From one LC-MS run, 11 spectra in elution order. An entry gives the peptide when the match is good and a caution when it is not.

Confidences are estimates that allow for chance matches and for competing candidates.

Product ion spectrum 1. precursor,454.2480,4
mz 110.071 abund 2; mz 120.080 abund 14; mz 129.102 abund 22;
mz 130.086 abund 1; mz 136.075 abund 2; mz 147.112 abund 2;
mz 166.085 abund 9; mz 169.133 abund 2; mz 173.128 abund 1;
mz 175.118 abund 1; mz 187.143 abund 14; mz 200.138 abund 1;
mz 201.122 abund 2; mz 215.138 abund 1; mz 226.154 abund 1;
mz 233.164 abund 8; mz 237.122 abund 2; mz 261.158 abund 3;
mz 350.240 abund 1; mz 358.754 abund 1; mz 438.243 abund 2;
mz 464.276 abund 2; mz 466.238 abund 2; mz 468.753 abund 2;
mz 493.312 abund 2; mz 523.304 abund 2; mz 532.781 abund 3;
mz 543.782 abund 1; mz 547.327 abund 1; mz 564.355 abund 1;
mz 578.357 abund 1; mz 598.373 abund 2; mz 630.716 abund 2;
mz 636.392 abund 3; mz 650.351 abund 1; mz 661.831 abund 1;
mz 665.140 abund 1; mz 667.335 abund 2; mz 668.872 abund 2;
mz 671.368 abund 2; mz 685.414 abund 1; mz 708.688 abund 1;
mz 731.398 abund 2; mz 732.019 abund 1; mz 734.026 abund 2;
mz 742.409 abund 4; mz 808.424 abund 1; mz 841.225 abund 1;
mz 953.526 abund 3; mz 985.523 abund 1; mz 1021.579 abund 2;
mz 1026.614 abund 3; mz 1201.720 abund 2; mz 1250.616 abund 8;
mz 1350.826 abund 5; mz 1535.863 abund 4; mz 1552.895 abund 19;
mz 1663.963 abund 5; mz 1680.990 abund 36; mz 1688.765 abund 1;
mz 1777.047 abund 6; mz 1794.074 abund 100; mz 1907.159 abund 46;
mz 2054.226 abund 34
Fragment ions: {"y(1)-H2O": 129.102, "F immonium": 120.080, "b(10)": 1250.616, "b(8) 2+": 532.781, "b(2)": 201.122, "y(1)": 147.112, "b(7) 2+": 468.753, "y(4)": 493.312, "y(5)": 564.355, "y(1)-NH3": 130.086, "a(2)": 173.128, "y(5)-NH3": 547.327}
Best candidate: LSRRFEFQADAFAKK (prob. 0.90)
Mods: none; Monoisotopic mass: 1812.9635 Da; Precursor error: -0.3 ppm; Cleavages seen: 6 of 14; Precursor neutral mass: 1812.963 Da

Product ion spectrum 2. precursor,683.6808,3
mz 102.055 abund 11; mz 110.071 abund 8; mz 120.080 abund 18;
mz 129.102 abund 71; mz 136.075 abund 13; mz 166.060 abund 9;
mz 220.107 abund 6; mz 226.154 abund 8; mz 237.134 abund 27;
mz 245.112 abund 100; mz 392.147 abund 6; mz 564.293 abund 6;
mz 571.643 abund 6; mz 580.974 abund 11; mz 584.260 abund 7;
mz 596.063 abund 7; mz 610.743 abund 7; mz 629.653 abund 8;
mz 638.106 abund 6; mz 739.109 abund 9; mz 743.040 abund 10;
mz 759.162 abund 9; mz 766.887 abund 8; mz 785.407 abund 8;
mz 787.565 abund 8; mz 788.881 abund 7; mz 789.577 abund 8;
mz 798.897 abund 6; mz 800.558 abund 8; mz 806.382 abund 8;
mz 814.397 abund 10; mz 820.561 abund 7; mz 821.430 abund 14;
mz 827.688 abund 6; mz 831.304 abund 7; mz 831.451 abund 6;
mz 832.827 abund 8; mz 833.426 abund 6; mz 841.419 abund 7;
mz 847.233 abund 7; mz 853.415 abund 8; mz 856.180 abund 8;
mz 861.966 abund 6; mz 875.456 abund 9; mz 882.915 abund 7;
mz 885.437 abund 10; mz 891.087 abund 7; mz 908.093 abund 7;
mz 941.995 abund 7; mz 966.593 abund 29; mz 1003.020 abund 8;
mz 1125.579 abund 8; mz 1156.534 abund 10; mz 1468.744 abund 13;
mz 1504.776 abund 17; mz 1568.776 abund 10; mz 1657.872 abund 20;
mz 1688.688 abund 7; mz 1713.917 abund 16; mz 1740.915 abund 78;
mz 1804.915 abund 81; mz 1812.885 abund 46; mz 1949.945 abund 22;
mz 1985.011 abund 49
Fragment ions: {"y(2)": 245.112, "b(16)": 1804.915, "b(16)-CH4SO": 1740.915, "y(16)": 1812.885, "b(2)": 237.134, "y(17)": 1949.945, "b(15)": 1657.872, "F immonium": 120.080, "E immonium": 102.055, "b(10)": 1125.579, "H immonium": 110.071, "b(14)-NH3 2+": 785.407, "y(3)": 392.147}
Best candidate: VHGQFRVATEKSVFAM(ox)PE (prob. 0.90)
Mods: oxidation on M16; Monoisotopic mass: 2048.0149 Da; Precursor error: +2.7 ppm; Cleavages seen: 5 of 17; Precursor neutral mass: 2048.021 Da

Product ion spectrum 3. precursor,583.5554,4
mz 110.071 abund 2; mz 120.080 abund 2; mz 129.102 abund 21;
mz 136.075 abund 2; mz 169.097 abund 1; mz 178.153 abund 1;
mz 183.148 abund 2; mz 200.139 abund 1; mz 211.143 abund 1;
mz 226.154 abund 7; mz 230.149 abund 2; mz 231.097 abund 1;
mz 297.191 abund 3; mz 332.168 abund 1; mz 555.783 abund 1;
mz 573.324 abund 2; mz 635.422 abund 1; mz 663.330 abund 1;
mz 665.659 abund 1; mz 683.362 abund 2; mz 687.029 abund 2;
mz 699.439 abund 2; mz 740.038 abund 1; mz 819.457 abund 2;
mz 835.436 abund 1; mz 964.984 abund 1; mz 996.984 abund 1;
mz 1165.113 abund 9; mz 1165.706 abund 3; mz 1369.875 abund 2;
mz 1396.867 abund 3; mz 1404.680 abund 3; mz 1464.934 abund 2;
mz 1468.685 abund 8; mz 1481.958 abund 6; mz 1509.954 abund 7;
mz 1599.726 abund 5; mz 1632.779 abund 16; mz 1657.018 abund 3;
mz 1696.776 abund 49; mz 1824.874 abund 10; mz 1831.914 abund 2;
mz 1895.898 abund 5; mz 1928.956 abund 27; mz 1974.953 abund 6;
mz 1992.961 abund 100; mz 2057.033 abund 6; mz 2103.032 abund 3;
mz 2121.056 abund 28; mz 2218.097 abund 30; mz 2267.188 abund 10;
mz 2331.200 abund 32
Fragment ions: {"y(17)": 1992.961, "y(14)": 1696.776, "parent": 2331.200, "y(19)": 2218.097, "y(18)": 2121.056, "y(17)-CH4SO": 1928.956, "y(14)-CH4SO": 1632.779, "y(15)": 1824.874, "y(12)": 1468.685, "internal-PK": 226.154, "y(17)-H2O": 1974.953, "y(16)": 1895.898, "y(13)": 1599.726, "y(12)-CH4SO": 1404.680, "internal-KPA": 297.191, "y(18)-H2O": 2103.032, "y(16)-CH4SO": 1831.914, "a(2)": 183.148, "y(5)": 663.330, "b(2)": 211.143, "internal-AK": 200.139, "y(5) 2+": 332.168, "internal-PA": 169.097, "y(17)-CH4SO 2+": 964.984, "b(6)": 635.422, "y(17) 2+": 996.984, "y(19) 3+": 740.038}
Best candidate: LPKPAKPMSQMRMATPM(ox)LMR (prob. 0.55); LPKPAKPMSQMRMATPMLM(ox)R (prob. 0.35)
The peaks do not settle the modification site.
Precursor neutral mass: 2330.192 Da

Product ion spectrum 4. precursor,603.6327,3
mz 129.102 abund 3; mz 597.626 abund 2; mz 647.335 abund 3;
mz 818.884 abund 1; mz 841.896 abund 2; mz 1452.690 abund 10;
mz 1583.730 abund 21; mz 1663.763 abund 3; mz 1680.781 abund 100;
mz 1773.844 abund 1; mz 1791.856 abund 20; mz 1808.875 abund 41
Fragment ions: {"y(14)": 1680.781, "parent": 1808.875, "y(13)": 1583.730, "y(12)": 1452.690, "y(14)-NH3": 1663.763, "y(5)": 647.335, "parent-H2O 3+": 597.626}
Best candidate: KPMSQMRMATPMLMR (prob. 0.90)
Mods: none; Monoisotopic mass: 1807.8752 Da; Precursor error: +0.6 ppm; Cleavages seen: 4 of 14; Precursor neutral mass: 1807.876 Da

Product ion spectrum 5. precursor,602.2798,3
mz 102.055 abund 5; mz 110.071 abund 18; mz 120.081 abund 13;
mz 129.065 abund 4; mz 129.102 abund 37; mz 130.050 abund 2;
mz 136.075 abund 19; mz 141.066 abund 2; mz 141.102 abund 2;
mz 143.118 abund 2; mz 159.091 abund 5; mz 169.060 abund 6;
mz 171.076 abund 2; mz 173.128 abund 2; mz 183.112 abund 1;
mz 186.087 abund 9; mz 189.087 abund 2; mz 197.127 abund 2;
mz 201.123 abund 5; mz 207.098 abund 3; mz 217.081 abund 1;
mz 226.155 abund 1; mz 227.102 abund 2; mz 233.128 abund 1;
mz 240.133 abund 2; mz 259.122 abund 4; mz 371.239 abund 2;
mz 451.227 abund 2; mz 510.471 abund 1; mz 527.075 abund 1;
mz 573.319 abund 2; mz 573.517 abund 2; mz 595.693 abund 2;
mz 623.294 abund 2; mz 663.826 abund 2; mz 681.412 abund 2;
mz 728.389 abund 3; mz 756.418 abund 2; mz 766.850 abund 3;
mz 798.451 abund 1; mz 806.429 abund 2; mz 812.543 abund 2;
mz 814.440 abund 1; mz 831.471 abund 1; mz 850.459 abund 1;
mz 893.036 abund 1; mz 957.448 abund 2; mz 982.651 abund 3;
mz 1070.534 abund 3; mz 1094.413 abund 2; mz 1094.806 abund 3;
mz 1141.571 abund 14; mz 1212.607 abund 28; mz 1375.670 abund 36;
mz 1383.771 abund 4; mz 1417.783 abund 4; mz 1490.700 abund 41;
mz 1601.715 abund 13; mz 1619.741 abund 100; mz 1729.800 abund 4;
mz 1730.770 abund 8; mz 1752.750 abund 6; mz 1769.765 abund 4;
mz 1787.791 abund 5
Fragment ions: {"y(13)": 1619.741, "y(12)": 1490.700, "y(11)": 1375.670, "y(10)": 1212.607, "Y immonium": 136.075, "y(9)": 1141.571, "y(13)-H2O": 1601.715, "F immonium": 120.081, "b(2)": 186.087, "y(14)-NH3": 1730.770, "b(2)-NH3": 169.060, "E immonium": 102.055, "y(14)-H2O": 1729.800, "y(8)": 1070.534, "y(7)": 957.448}
Best candidate: GQEDYAAIRDNYFRS (prob. 0.95)
Mods: none; Monoisotopic mass: 1803.8176 Da; Precursor error: -0.0 ppm; Cleavages seen: 7 of 14; Precursor neutral mass: 1803.818 Da

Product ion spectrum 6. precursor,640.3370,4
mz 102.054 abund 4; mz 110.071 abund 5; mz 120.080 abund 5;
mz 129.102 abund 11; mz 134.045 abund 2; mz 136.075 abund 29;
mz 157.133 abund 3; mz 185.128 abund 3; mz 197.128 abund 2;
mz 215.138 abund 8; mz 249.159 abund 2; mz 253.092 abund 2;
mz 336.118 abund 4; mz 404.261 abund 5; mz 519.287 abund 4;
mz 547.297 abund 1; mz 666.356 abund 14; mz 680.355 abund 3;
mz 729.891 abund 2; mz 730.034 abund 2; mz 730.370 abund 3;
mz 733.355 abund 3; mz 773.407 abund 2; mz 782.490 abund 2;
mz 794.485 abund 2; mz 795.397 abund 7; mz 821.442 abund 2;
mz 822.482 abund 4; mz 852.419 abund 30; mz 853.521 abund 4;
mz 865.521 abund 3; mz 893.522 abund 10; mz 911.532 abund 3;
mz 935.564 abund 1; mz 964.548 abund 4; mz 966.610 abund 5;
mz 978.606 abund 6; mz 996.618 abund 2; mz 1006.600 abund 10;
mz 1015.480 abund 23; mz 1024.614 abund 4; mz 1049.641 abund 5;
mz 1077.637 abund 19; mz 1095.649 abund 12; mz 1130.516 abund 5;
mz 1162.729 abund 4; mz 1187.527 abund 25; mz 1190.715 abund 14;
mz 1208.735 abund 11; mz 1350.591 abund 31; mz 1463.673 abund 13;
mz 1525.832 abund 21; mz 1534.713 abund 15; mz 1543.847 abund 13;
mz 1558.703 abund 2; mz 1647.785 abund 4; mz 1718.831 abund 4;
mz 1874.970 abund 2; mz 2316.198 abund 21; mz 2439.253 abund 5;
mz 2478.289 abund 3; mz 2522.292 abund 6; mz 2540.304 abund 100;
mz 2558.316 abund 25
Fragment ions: no assignments
Best candidate: no confident match
Precursor neutral mass: 2557.319 Da

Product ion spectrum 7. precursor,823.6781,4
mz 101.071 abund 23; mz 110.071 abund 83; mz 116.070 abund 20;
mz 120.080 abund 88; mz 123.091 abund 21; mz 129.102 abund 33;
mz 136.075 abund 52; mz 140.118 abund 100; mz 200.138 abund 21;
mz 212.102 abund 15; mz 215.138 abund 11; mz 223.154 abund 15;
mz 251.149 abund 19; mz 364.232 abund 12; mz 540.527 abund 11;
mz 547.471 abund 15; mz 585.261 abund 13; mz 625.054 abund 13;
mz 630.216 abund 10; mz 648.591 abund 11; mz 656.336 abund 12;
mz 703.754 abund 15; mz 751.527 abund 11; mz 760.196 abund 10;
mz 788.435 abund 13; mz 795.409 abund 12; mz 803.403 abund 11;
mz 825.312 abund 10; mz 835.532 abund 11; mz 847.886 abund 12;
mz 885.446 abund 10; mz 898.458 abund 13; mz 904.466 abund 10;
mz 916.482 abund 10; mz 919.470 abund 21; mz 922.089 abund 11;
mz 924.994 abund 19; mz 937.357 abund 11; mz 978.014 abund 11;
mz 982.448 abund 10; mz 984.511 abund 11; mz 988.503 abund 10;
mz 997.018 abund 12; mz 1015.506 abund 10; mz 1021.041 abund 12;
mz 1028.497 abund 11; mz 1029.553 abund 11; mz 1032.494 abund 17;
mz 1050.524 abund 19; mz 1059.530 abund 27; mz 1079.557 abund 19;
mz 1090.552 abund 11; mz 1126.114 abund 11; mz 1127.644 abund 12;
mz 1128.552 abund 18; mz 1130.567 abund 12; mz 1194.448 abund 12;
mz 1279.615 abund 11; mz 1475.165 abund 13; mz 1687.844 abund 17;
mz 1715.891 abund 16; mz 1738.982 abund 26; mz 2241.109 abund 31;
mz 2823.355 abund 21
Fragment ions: no assignments
Best candidate: none found
Precursor neutral mass: 3290.683 Da

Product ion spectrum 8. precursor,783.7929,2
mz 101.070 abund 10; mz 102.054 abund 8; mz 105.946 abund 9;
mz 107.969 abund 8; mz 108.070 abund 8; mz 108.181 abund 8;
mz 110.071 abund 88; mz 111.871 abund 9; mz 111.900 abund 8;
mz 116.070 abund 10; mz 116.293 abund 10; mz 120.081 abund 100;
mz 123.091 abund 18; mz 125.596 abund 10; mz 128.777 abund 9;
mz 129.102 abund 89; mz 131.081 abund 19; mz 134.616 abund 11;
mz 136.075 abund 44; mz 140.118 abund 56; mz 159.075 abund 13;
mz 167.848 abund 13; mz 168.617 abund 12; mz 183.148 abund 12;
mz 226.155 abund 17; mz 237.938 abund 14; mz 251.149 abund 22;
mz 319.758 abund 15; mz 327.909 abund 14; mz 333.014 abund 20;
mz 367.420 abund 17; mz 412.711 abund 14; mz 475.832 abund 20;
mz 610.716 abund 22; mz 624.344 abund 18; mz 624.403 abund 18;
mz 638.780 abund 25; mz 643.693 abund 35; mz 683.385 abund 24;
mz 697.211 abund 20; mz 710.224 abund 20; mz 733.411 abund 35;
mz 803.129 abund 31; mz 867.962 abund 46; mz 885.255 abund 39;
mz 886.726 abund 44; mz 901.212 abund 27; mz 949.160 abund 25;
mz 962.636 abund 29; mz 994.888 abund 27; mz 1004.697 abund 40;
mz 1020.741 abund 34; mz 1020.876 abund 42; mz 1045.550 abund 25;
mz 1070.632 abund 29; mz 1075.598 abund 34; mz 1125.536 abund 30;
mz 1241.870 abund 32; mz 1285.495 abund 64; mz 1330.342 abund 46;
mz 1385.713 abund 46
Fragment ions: no assignments
Best candidate: no reliable match
Precursor neutral mass: 1565.571 Da

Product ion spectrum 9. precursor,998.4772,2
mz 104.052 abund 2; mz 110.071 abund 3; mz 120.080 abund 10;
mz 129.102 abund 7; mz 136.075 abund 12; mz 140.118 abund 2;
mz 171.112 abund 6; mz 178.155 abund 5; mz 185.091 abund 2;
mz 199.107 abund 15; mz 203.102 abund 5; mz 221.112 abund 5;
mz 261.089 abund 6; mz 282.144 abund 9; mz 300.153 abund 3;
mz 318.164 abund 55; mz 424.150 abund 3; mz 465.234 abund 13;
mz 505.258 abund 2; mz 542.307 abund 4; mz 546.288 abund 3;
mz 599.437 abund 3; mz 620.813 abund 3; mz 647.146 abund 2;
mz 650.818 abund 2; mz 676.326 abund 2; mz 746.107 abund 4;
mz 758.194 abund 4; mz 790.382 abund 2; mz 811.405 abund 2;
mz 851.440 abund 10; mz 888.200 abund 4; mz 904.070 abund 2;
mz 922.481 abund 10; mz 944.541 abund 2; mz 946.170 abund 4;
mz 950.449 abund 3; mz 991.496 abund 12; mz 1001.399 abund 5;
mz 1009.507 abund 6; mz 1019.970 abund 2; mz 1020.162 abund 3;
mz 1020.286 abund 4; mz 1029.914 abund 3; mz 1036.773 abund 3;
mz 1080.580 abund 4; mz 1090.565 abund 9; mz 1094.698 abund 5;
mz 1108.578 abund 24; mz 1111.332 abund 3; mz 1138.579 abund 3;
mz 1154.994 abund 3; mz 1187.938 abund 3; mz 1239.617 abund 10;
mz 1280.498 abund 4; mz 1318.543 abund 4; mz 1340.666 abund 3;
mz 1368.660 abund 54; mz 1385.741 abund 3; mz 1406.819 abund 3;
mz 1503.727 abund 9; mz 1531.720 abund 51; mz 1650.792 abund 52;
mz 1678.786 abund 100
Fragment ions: {"b(14)": 1678.786, "y(3)": 318.164, "b(12)": 1368.660, "a(14)": 1650.792, "b(13)": 1531.720, "b(10)": 1108.578, "internal-PT": 199.107, "y(4)": 465.234, "Y immonium": 136.075, "b(9)-H2O": 991.496, "F immonium": 120.080, "b(7)": 851.440, "b(11)": 1239.617, "b(8)": 922.481, "a(13)": 1503.727, "b(10)-H2O": 1090.565, "internal-PT-CO": 171.112, "b(9)": 1009.507, "internal-ME": 261.089, "y(2)": 221.112, "y(2)-H2O": 203.102, "a(10)": 1080.580, "y(3)-H2O": 300.153, "a(12)": 1340.666, "internal-MEY": 424.150, "b(9) 2+": 505.258, "b(12)-NH3 2+": 676.326, "M immonium": 104.052}
Best candidate: AAREFLYASVMEYFPTT (prob. 0.99)
Mods: none; Monoisotopic mass: 1994.9448 Da; Precursor error: -2.5 ppm; Cleavages seen: 9 of 16; Precursor neutral mass: 1994.940 Da

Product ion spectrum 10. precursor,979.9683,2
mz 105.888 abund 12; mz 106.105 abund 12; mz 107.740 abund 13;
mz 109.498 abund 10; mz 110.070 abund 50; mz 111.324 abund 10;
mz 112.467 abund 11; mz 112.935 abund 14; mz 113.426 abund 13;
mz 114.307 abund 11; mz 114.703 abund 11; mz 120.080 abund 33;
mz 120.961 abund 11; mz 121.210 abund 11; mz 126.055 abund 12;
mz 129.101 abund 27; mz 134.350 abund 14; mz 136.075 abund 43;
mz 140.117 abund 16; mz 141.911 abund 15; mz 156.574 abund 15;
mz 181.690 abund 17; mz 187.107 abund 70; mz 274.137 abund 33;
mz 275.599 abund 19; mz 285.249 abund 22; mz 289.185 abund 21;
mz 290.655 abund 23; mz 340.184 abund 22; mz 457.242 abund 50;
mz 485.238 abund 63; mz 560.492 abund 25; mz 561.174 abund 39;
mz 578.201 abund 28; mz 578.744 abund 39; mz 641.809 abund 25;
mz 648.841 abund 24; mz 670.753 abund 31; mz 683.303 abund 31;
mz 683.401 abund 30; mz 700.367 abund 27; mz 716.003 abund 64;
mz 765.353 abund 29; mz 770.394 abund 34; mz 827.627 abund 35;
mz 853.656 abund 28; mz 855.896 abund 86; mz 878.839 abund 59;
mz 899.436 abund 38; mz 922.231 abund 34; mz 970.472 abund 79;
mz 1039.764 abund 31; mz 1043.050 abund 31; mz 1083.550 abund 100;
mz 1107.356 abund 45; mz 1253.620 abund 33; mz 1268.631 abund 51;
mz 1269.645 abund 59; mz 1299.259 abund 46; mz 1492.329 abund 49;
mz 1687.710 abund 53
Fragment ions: {"b(9)": 1083.550, "b(8)": 970.472, "b(11) isotope": 1269.645, "b(11)": 1268.631, "H immonium": 110.070, "Y immonium": 136.075, "y(5)-NH3": 561.174, "b(7)": 899.436, "b(6)": 770.394, "y(5)": 578.201}
Best candidate: VHYWLAEAINALQDNSD (prob. 0.90)
Mods: none; Monoisotopic mass: 1957.9170 Da; Precursor error: +2.6 ppm; Cleavages seen: 6 of 16; Precursor neutral mass: 1957.922 Da

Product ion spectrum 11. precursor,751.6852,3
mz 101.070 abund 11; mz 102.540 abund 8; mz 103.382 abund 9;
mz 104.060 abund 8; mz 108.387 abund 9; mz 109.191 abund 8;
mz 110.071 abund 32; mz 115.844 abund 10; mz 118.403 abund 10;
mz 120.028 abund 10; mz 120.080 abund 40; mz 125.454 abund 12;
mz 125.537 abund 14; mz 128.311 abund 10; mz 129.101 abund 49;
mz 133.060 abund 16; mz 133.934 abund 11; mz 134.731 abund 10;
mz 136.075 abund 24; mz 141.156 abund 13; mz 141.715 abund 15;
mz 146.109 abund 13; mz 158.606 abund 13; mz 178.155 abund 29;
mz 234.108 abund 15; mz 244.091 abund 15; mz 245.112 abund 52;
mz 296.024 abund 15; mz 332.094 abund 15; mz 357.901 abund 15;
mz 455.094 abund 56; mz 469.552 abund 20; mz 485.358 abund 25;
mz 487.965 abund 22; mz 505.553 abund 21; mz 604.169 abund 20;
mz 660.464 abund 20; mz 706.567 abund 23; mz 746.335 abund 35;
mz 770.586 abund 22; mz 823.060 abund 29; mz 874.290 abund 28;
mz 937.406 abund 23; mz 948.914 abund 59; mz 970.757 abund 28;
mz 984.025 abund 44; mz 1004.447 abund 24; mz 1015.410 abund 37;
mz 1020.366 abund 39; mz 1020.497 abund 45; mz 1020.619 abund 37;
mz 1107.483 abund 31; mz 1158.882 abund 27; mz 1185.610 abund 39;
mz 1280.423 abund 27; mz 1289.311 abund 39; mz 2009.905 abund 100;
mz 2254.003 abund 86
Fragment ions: no assignments
Best candidate: unidentified
Precursor neutral mass: 2252.034 Da

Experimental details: Biological source: Bos taurus. Immunopeptidomics of Theileria parva-infected bovine lymphocyte cell lines with defined BoLA genotypes, to identify parasite peptides presented by BoLA-I and BoLA-DR as candidate T-cell antigens. These runs hold BoLA-DR (ILA-21) eluted peptides from individual cell lines, split into pooled odd and even HPLC fractions. The peptides were not produced by a protease digestion step.